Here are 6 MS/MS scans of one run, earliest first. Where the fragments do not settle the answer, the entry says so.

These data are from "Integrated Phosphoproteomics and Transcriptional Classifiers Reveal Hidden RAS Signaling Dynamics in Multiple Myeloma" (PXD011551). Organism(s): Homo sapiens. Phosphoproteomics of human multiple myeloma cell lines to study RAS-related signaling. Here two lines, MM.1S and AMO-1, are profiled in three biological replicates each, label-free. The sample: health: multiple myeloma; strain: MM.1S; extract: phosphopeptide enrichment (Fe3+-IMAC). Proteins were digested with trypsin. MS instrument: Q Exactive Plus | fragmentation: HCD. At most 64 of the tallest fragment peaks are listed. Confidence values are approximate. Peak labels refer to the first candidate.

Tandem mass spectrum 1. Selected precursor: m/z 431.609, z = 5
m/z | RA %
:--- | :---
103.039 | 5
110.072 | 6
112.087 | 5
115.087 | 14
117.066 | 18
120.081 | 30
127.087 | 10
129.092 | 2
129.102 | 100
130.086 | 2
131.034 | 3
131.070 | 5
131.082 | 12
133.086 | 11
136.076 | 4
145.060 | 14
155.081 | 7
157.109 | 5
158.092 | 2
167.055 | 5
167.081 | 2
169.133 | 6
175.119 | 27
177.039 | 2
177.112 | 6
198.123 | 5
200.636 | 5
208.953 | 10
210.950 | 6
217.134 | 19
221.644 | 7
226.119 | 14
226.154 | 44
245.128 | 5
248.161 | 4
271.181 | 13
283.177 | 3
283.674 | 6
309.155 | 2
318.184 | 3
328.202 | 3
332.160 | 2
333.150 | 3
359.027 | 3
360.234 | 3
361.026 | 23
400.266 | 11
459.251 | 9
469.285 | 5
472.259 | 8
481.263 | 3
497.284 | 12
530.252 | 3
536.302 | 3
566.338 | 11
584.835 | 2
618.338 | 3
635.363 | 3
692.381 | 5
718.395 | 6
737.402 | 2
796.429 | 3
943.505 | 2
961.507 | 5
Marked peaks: [(175.119, "y1 +R"), (400.266, "y3 +PK"), (200.636, "y3++"), (145.060, "b2 +SG"), (157.109, "y1-H2O"), (158.092, "y1-NH3"), (469.285, "y4-H3PO4"), (566.338, "y5-H3PO4"), (283.674, "y5-H3PO4++"), (530.252, "y9-H3PO4++"), (117.066, "a2"), (283.177, "GPK internal"), (332.160, "PFS internal"), (112.087, "imm R-NH3"), (120.081, "imm F")]
Possible peptides:
1. SGPKPFSAPKPQTS[Phospho]PS[Phospho]PKR, more likely than not, 80%
2. SGPKPFSAPKPQT[Phospho]SPS[Phospho]PKR, less likely, 10%

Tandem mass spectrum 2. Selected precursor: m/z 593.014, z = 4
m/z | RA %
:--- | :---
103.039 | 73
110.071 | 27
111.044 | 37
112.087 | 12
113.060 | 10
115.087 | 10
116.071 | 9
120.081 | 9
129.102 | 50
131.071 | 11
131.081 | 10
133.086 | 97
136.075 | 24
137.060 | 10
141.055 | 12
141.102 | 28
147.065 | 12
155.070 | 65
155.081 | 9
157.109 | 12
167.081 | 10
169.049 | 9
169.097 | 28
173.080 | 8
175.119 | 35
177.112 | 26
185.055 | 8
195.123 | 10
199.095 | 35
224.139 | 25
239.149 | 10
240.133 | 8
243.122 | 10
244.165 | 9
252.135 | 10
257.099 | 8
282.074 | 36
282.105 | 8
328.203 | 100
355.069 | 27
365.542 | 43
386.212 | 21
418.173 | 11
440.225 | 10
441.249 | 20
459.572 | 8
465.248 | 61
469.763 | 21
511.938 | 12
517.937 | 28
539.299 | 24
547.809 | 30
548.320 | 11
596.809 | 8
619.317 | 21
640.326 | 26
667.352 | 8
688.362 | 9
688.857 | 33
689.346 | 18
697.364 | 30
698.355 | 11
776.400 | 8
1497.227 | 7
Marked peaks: [(175.119, "y1 +R"), (386.212, "y4 +GPG"), (328.203, "y6++ +LR"), (441.249, "y8++ +PE"), (547.809, "y10++ +GR"), (365.542, "y10+++"), (697.364, "y13++ +PSD"), (465.248, "y13+++"), (776.400, "y15++ +GT"), (517.937, "y15+++"), (169.097, "b2 +AP"), (157.109, "y1-H2O"), (539.299, "y10-NH3++"), (596.809, "y11-NH3++"), (640.326, "y12-NH3++"), (688.362, "y13-H2O++"), (688.857, "y13-NH3++"), (141.102, "a2"), (440.225, "GRPE internal"), (112.087, "imm R-NH3")]
Possible peptides:
1. APS[Phospho]DSS[Phospho]LGTPSDGRPELRGPGR, less likely, 30%
2. APS[Phospho]DS[Phospho]SLGTPSDGRPELRGPGR, less likely, 25%
3. APSDS[Phospho]S[Phospho]LGTPSDGRPELRGPGR, less likely, 20%
4. something else, less likely, 25%

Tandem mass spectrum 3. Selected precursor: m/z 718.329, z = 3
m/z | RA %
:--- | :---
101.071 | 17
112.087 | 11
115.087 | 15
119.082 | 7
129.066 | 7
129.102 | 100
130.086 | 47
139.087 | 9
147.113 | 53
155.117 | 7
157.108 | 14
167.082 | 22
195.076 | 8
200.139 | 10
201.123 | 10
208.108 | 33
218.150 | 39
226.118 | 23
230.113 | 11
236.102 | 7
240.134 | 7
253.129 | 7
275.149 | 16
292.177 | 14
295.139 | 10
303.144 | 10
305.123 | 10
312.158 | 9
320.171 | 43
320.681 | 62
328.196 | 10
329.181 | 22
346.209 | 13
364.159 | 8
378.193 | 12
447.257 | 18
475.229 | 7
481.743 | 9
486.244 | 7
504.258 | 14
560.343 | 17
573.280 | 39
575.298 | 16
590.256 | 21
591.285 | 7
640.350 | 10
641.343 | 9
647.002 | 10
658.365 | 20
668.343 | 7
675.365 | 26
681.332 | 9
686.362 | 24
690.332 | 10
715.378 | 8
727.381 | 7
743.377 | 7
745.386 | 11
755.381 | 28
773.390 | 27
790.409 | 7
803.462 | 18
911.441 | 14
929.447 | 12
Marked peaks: [(147.113, "y1 +K"), (218.150, "y2 +A"), (346.209, "y3 +Q"), (447.257, "y4 +T"), (560.343, "y5 +L"), (675.365, "y6 +D"), (803.462, "y7 +K"), (320.171, "b2 +RY"), (504.258, "b4 +PS"), (591.285, "b5 +S"), (129.102, "y1-H2O"), (130.086, "y1-NH3"), (200.139, "y2-H2O"), (201.123, "y2-NH3"), (328.196, "y3-H2O"), (329.181, "y3-NH3"), (303.144, "b2-NH3"), (486.244, "b4-H2O"), (573.280, "b5-H2O"), (686.362, "b6-H2O"), (773.390, "b7-H3PO4"), (292.177, "a2"), (226.118, "PQ internal"), (230.113, "TQ internal"), (101.071, "imm Q"), (112.087, "imm R-NH3")]
Possible peptides:
1. RYPSSIS[Phospho]SS[Phospho]PQKDLTQAK, less likely, 30%
2. RYPSS[Phospho]ISSS[Phospho]PQKDLTQAK, less likely, 25%
3. RYPSSISS[Phospho]S[Phospho]PQKDLTQAK, less likely, 20%
4. RYPSSIS[Phospho]S[Phospho]SPQKDLTQAK, less likely, 10%

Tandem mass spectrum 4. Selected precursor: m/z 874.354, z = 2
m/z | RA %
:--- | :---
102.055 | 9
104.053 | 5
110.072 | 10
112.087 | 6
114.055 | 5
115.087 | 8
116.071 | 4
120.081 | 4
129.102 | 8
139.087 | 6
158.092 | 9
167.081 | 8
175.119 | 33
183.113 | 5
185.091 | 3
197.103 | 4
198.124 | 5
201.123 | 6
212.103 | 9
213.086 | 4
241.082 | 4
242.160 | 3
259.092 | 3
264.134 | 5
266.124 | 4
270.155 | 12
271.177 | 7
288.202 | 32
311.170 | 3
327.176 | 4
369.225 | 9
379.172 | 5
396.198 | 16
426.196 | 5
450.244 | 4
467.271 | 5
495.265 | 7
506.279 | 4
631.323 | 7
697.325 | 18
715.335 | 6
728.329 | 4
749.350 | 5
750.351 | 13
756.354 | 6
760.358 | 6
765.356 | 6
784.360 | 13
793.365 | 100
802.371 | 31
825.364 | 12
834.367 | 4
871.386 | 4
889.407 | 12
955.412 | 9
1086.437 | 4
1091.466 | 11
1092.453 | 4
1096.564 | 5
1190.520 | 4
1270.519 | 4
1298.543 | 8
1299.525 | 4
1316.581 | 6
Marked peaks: [(175.119, "y1 +R"), (288.202, "y2 +L"), (114.055, "b1 +[Acetyl]-A"), (270.155, "b2 +R"), (327.176, "b3 +G"), (158.092, "y1-NH3"), (271.177, "y2-NH3"), (631.323, "y5-CH4SO"), (889.407, "y7-CH4SO"), (1091.466, "y9-CH4SO"), (396.198, "b4-H3PO4"), (495.265, "b5-H3PO4"), (697.325, "b7-H3PO4"), (955.412, "b9-H3PO4"), (242.160, "a2"), (825.364, "precursor-H3PO4++"), (102.055, "imm E"), (104.053, "imm M"), (112.087, "imm R-NH3")]
Possible peptides:
1. [Acetyl]-ARGS[Phospho]VSDEEM[Oxidation]MELR, highly likely, 85%
2. [Acetyl]-ARGSVS[Phospho]DEEMM[Oxidation]ELR, less likely, 5%
3. [Acetyl]-ARGSVS[Phospho]DEEM[Oxidation]MELR, less likely, 5%

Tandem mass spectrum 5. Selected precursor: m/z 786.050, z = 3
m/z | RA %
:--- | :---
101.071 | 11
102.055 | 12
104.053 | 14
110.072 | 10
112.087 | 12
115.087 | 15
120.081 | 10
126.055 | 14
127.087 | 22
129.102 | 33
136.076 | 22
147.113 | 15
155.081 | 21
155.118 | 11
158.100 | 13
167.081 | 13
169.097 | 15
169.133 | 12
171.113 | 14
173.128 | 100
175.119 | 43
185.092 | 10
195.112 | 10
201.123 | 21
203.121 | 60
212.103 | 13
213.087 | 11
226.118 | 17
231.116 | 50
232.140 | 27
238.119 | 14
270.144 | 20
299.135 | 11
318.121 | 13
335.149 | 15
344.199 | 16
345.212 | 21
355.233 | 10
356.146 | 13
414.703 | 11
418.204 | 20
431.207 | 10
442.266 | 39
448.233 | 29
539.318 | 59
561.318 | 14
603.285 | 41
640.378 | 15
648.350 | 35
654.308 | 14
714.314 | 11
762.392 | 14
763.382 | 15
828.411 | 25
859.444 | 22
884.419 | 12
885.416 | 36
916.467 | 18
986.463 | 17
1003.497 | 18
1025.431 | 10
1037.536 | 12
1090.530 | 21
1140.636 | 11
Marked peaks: [(175.119, "y1 +R"), (335.149, "y2 +C[Carbamidomethyl]"), (448.233, "y3 +L"), (561.318, "y4 +I"), (648.350, "y5 +S"), (762.392, "y6 +N"), (859.444, "y7 +P"), (916.467, "y8 +G"), (1003.497, "y9 +S"), (1090.530, "y10 +S"), (201.123, "b2 +SI"), (418.204, "b7++"), (318.121, "y2-NH3"), (431.207, "y3-NH3"), (986.463, "y9-NH3"), (270.144, "b3-H3PO4"), (640.378, "b6-H3PO4"), (173.128, "a2"), (299.135, "PNS internal"), (112.087, "imm R-NH3")]
Possible peptides:
1. SIS[Phospho]LTRPGSSSLSSGPNSILC[Carbamidomethyl]R, more likely than not, 65%
2. SISLT[Phospho]RPGSSSLSSGPNSILC[Carbamidomethyl]R, less likely, 10%
3. SISLTRPGSSS[Phospho]LSSGPNSILC[Carbamidomethyl]R, less likely, 5%
4. S[Phospho]ISLTRPGSSSLSSGPNSILC[Carbamidomethyl]R, less likely, 5%

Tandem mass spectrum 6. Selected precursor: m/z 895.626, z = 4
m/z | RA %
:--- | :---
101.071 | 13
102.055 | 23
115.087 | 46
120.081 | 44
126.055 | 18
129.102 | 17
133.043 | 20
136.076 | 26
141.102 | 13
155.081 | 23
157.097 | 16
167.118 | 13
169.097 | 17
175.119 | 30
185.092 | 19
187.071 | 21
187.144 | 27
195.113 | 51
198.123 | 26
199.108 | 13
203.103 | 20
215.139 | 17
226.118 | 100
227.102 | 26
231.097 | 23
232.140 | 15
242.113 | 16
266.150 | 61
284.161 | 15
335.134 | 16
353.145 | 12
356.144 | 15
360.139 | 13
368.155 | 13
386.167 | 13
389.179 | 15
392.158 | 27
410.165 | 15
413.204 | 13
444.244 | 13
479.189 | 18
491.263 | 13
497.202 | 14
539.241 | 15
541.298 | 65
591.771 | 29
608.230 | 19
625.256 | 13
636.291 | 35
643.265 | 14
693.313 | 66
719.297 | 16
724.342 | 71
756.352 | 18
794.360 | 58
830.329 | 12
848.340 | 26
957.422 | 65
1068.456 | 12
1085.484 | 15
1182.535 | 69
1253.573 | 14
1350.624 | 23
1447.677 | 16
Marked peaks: [(175.119, "y1 +R"), (232.140, "y2 +G"), (539.241, "y4 +FC[Carbamidomethyl]"), (636.291, "y5 +P"), (693.313, "y6 +G"), (794.360, "y7 +T"), (957.422, "y8 +Y"), (1085.484, "y9 +Q"), (1182.535, "y10 +P"), (591.771, "y10++"), (1253.573, "y11 +A"), (1350.624, "y12 +P"), (1447.677, "y13 +P"), (724.342, "y13++"), (1068.456, "y9-NH3"), (643.265, "b7-H2O"), (756.352, "b8-H2O"), (101.071, "a1"), (141.102, "PA-CO internal"), (155.081, "PG internal"), (157.097, "SP-CO internal"), (167.118, "PP-CO internal"), (169.097, "PA internal"), (185.092, "SP internal"), (187.071, "GE internal"), (195.113, "PP internal"), (198.123, "PQ-CO internal"), (199.108, "EP-CO internal"), (226.118, "PQ internal"), (227.102, "EP internal"), (242.113, "PGS internal"), (266.150, "PPA internal"), (356.144, "EEP internal"), (386.167, "PGSGS internal"), (389.179, "PQY internal"), (491.263, "PPAPQ internal"), (102.055, "imm E"), (120.081, "imm F"), (133.043, "imm C(cam)"), (136.076, "imm Y")]
Possible peptides:
1. QASTGSELC[Carbamidomethyl]SPS[Phospho]PGSGSFGEEPPAPQYTGPFC[Carbamidomethyl]GR, less likely, 20%
2. QASTGSELC[Carbamidomethyl]S[Phospho]PSPGSGSFGEEPPAPQYTGPFC[Carbamidomethyl]GR, less likely, 20%
3. QAS[Phospho]TGSELC[Carbamidomethyl]SPSPGSGSFGEEPPAPQYTGPFC[Carbamidomethyl]GR, less likely, 20%
4. QASTGS[Phospho]ELC[Carbamidomethyl]SPSPGSGSFGEEPPAPQYTGPFC[Carbamidomethyl]GR, less likely, 15%
5. something else, less likely, 25%